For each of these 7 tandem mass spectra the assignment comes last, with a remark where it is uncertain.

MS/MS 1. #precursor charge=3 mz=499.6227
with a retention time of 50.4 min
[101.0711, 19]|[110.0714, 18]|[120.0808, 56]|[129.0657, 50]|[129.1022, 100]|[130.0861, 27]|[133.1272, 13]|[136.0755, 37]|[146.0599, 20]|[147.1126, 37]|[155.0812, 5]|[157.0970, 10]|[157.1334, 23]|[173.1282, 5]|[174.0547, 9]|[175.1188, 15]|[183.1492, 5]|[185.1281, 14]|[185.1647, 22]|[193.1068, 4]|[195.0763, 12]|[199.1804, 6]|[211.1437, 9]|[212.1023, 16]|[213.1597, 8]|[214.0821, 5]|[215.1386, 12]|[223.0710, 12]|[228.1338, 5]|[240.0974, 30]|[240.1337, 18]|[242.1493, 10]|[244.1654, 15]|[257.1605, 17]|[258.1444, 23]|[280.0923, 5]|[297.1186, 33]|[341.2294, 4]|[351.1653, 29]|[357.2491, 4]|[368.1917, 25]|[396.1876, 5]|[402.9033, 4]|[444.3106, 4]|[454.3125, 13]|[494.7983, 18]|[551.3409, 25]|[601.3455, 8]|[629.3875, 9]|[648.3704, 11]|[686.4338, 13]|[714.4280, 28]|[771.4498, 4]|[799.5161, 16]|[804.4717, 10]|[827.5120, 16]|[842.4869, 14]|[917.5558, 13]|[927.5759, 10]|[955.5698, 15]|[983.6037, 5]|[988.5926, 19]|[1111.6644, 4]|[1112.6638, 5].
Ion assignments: 101.0711 = imm(Q) | 129.1022 = y1-H2O | 130.0861 = y1-NH3 | 136.0755 = imm(Y) | 147.1126 = y1 | 212.1023 = a2 | 223.0710 = b2-NH3 | 240.0974 = b2 | 257.1605 = y2-H2O | 258.1444 = y2-NH3 | 280.0923 = b3-NH3 | 297.1186 = b3 | 341.2294 = int ALR | 368.1917 = a4 | 396.1876 = b4 | 454.3125 = int LALR | 494.7983 = y8^2 | 551.3409 = y9^2 | 629.3875 = y11^2 | 648.3704 = y5 | 804.4717 = y6 | 917.5558 = y7 | 988.5926 = y8
Top hit: [Gln->pyro-Glu]-QQGVLALRPYLQK
Certainty: 99%
Modifications: cyclisation to pyroglutamate on the N-terminus | Theoretical neutral mass: 1495.8511 Da | Intensity explained: 48% | Protein: Methionine--tRNA ligase, cytoplasmic (MARS1, P56192) | Observed mass: 1495.846 Da

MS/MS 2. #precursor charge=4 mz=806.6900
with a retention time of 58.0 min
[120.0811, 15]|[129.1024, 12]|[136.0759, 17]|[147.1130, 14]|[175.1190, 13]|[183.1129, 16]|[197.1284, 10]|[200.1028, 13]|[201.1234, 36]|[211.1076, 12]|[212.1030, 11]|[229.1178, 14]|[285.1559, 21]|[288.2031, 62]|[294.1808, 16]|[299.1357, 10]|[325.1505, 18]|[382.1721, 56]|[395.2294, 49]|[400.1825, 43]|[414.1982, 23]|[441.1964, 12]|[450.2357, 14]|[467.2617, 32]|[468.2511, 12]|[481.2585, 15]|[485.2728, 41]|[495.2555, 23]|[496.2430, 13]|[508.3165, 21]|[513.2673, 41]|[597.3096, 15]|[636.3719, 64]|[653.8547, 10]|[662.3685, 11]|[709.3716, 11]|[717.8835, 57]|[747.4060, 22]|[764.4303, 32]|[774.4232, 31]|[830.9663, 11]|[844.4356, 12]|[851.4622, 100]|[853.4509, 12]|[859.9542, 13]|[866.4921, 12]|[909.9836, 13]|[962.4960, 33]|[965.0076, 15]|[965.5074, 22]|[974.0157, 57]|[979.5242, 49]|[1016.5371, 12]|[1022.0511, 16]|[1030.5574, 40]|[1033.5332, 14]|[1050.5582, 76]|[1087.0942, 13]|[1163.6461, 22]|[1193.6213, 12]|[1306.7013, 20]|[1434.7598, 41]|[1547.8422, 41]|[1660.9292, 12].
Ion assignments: 120.0811 = imm(F) | 129.1024 = y1-H2O | 147.1130 = y1 | 197.1284 = int PV | 200.1028 = int AQ | 201.1234 = a2 | 211.1076 = b2-H2O | 229.1178 = b2 | 285.1559 = int NGI | 294.1808 = y2 | 325.1505 = b3-H2O | 382.1721 = b4-H2O | 395.2294 = y3 | 400.1825 = b4 | 441.1964 = int PVED | 481.2585 = y9-H2O^2 | 485.2728 = a5 | 495.2555 = b5-H2O | 496.2430 = b5-NH3 | 508.3165 = y4 | 513.2673 = b5 | 636.3719 = y6 | 747.4060 = y7-NH3 | 764.4303 = y7 | 844.4356 = b15-H2O^2 | 851.4622 = y8 | 853.4509 = b15^2 | 909.9836 = b16^2 | 962.4960 = y9-NH3 | 965.0076 = b17-H2O^2 | 965.5074 = b17-NH3^2 | 974.0157 = b17^2 | 979.5242 = y9 | 1022.0511 = b18-NH3^2 | 1030.5574 = b18^2 | 1033.5332 = y10-NH3 | 1050.5582 = y10 | 1087.0942 = b19^2 | 1163.6461 = y11
Top hit: EVNGIPVEDKRPEEIIQILAQSQGAITFK with an M+1 precursor
Certainty: 90%
Modifications: none | Theoretical neutral mass: 3221.7296 Da | Intensity explained: 68% | Protein: MAGUK p55 subfamily member 7 (MPP7, Q5T2T1) | Observed mass: 3222.731 Da (M+1 peak)

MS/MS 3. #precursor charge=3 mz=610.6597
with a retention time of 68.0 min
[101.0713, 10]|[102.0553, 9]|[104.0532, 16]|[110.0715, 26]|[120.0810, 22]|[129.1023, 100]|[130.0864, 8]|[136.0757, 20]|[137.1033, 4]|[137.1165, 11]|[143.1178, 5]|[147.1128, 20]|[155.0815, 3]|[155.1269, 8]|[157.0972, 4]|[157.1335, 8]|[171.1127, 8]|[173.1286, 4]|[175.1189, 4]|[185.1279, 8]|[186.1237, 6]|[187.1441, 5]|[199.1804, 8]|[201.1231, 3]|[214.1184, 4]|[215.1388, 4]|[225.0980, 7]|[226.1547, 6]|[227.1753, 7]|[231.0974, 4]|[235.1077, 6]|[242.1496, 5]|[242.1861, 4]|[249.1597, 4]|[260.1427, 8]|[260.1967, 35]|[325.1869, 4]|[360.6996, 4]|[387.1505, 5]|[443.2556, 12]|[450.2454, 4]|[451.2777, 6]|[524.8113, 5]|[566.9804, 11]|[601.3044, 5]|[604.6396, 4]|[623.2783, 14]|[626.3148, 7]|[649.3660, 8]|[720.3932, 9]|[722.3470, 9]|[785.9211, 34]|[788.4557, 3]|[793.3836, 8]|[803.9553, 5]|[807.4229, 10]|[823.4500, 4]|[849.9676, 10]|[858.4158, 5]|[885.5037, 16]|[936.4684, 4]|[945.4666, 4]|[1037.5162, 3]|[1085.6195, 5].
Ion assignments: 102.0553 = imm(E) | 104.0532 = imm(M) | 129.1023 = y1-H2O | 130.0864 = y1-NH3 | 147.1128 = y1 | 242.1861 = y2-H2O | 260.1427 = b2 | 260.1967 = y2 | 387.1505 = int GDVD | 443.2556 = y8^2 | 566.9804 = y16^3 | 626.3148 = int PKVEGD | 785.9211 = y15^2 | 788.4557 = y7 | 849.9676 = y16^2 | 885.5037 = y8 | 945.4666 = b9 | 1085.6195 = y10
Top hit: MKGDVDVSLPKVEGDLK
Certainty: 90%
Modifications: none | Theoretical neutral mass: 1828.9605 Da | Intensity explained: 48% | Protein: Neuroblast differentiation-associated protein AHNAK (AHNAK, Q09666) | Observed mass: 1828.957 Da

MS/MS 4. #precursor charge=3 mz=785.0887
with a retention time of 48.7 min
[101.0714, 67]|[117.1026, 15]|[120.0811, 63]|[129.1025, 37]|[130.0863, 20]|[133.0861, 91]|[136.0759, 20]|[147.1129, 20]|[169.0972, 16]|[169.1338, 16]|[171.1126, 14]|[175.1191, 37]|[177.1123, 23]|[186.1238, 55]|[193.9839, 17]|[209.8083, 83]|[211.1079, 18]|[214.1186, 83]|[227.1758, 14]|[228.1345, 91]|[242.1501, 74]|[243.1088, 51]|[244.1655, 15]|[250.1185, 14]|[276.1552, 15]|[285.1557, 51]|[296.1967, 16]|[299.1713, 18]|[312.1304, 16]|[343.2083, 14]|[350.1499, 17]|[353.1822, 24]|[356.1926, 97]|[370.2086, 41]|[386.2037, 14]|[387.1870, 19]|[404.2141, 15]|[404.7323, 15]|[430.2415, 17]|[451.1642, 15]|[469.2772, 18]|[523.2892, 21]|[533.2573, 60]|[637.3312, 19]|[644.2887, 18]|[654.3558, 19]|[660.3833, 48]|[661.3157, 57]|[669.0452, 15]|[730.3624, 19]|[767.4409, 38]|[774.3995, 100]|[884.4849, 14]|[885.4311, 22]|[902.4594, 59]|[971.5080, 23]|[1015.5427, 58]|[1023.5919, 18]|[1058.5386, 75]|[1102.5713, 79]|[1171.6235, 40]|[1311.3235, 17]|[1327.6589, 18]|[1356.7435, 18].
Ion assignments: 101.0714 = imm(Q) | 129.1025 = y1-H2O | 130.0863 = y1-NH3 | 147.1129 = y1 | 211.1079 = b2-NH3 | 228.1345 = b2 | 276.1552 = y2 | 299.1713 = int LQG | 356.1926 = b3 | 370.2086 = int QQL | 386.2037 = y3-H2O | 387.1870 = y3-NH3 | 404.2141 = y3 | 469.2772 = b4 | 533.2573 = y4 | 637.3312 = b6-NH3 | 644.2887 = y5-NH3 | 654.3558 = b6 | 661.3157 = y5 | 767.4409 = b7 | 774.3995 = y6 | 885.4311 = y7-NH3 | 902.4594 = y7 | 1015.5427 = y8 | 1102.5713 = y9 | 1327.6589 = y11-NH3
Top hit: VQQLQGLLQNQSLQLQEQEK with an M+1 precursor
Certainty: 90%
Modifications: none | Theoretical neutral mass: 2351.2445 Da | Intensity explained: 46% | Protein: TRAF3-interacting JNK-activating modulator (TRAF3IP3, Q9Y228) | Observed mass: 2352.244 Da (M+1 peak)

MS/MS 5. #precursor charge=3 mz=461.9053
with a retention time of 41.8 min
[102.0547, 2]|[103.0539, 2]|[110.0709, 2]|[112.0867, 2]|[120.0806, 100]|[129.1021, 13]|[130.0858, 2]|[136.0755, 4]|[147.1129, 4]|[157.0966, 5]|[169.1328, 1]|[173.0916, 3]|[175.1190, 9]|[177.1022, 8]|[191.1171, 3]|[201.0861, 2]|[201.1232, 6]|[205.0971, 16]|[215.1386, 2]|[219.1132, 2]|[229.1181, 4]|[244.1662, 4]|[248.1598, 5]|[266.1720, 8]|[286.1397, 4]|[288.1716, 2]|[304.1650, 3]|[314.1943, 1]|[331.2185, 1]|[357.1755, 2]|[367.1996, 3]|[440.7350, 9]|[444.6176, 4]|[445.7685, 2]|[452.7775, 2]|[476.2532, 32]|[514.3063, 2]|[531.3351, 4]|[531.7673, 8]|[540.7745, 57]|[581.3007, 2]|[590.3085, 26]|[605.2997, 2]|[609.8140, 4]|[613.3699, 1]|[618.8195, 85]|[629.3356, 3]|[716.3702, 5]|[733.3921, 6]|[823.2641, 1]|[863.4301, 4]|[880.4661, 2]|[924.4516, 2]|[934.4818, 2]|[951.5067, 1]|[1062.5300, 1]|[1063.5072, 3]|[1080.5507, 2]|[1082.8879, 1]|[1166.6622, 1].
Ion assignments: 102.0547 = imm(E) | 112.0867 = imm(R-NH3) | 120.0806 = imm(F) | 129.1021 = int GV-CO | 157.0966 = int GV | 173.0916 = int EA-CO | 175.1190 = y1 | 177.1022 = a2 | 191.1171 = int AF-CO | 201.0861 = int EA | 201.1232 = int SI | 205.0971 = b2 | 219.1132 = int AF | 229.1181 = int VE | 266.1720 = y4^2 | 286.1397 = int GVE | 304.1650 = b3 | 314.1943 = y2-NH3 | 331.2185 = y2 | 357.1755 = int GVEA | 367.1996 = y6^2 | 440.7350 = y7^2 | 476.2532 = y8^2 | 514.3063 = y4-NH3 | 531.3351 = y4 | 531.7673 = y9-H2O^2 | 540.7745 = y9^2 | 581.3007 = y10-H2O^2 | 590.3085 = y10^2 | 605.2997 = b11^2 | 609.8140 = y11-H2O^2 | 618.8195 = y11^2 | 629.3356 = y5-NH3 | 716.3702 = y6-NH3 | 733.3921 = y6 | 863.4301 = y7-NH3 | 880.4661 = y7 | 934.4818 = y8-NH3 | 951.5067 = y8 | 1062.5300 = y9-H2O | 1063.5072 = y9-NH3 | 1080.5507 = y9
Top hit: FGVEAFSDSIRR
Certainty: 99%
Modifications: none | Theoretical neutral mass: 1382.6943 Da | Intensity explained: 91% | Protein: Short-chain dehydrogenase/reductase family 9C member 7 (SDR9C7, Q8NEX9) | Observed mass: 1382.694 Da

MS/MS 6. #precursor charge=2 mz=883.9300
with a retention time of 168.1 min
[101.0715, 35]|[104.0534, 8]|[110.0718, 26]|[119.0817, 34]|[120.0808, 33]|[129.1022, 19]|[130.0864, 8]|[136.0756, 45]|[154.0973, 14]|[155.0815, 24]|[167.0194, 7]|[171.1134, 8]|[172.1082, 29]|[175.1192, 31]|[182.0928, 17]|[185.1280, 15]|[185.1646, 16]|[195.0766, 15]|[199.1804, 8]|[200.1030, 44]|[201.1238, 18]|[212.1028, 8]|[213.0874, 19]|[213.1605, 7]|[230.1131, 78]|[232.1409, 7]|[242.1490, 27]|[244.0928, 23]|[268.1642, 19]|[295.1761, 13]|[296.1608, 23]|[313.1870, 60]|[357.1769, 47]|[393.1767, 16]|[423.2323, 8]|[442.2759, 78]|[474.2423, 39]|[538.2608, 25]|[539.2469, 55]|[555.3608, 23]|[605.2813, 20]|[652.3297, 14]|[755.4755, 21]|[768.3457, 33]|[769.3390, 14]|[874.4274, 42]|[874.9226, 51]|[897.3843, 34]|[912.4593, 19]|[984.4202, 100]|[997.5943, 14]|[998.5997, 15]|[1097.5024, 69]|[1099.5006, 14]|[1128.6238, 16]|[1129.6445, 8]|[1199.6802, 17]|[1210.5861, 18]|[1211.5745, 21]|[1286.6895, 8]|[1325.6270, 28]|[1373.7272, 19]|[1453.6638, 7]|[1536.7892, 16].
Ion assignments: 101.0715 = a1 | 104.0534 = imm(M) | 136.0756 = imm(Y) | 172.1082 = a2 | 175.1192 = y1 | 182.0928 = b2-H2O | 185.1280 = int AL | 200.1030 = b2 | 201.1238 = int LS | 232.1409 = y2 | 242.1490 = int LQ | 244.0928 = int QD | 295.1761 = b3-H2O | 296.1608 = b3-NH3 | 313.1870 = b3 | 357.1769 = int LQD | 423.2323 = b4-H2O | 474.2423 = y5 | 538.2608 = b5-H2O | 539.2469 = b5-NH3 | 605.2813 = y6 | 652.3297 = b6-NH3 | 768.3457 = y7 | 874.4274 = prec-H2O^2 | 874.9226 = prec-NH3^2 | 897.3843 = y8 | 984.4202 = y9 | 1097.5024 = y10 | 1210.5861 = y11 | 1325.6270 = y12 | 1453.6638 = y13
Top hit: QALQDLLSEYMGNAGR with an M+1 precursor
Certainty: 90%
Modifications: none | Theoretical neutral mass: 1764.8465 Da | Intensity explained: 60% | Protein: Catenin alpha-1 (CTNNA1, P35221) | Observed mass: 1765.845 Da (M+1 peak)

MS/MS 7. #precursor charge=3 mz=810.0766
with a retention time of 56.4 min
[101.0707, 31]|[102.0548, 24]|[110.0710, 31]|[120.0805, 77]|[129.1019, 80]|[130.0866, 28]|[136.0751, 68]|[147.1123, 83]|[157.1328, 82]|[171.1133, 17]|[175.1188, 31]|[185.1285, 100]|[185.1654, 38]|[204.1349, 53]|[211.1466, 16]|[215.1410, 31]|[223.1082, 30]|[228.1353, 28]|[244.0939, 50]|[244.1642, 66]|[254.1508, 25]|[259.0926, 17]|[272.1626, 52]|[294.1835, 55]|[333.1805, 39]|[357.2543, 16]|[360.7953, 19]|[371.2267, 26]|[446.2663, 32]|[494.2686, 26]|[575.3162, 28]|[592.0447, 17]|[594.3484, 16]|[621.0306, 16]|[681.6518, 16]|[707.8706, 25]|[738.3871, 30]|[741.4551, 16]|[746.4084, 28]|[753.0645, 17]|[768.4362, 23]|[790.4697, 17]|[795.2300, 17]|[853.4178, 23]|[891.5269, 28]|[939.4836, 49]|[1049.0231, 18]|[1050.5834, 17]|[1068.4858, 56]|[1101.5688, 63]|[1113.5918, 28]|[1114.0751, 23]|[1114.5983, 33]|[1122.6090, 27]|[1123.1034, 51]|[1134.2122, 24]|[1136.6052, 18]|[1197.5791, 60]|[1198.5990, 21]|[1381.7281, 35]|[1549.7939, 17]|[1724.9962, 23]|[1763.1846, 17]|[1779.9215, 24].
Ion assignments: 102.0548 = imm(E) | 129.1019 = y1-H2O | 130.0866 = y1-NH3 | 136.0751 = imm(Y) | 147.1123 = y1 | 157.1328 = a2 | 185.1285 = b2 | 204.1349 = y2 | 244.1642 = a3 | 254.1508 = b3-H2O | 272.1626 = b3 | 333.1805 = y3 | 446.2663 = y4 | 1068.4858 = y9
Top hit: LASYLDKVRALEESNYELEGK with an M+1 precursor
Certainty: 80%
Also possible: LASYLDKVRALEESN[Deamidated]YELEGK (5%)
The extra dalton could be deamidation or an isotope peak.
Protein: Keratin, type I cytoskeletal 10 (KRT10, P13645) | Observed mass: 2427.208 Da (M+1 peak)

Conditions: The sample is from Homo sapiens. Proteins were cut into peptides with trypsin. Acquired with HCD fragmentation.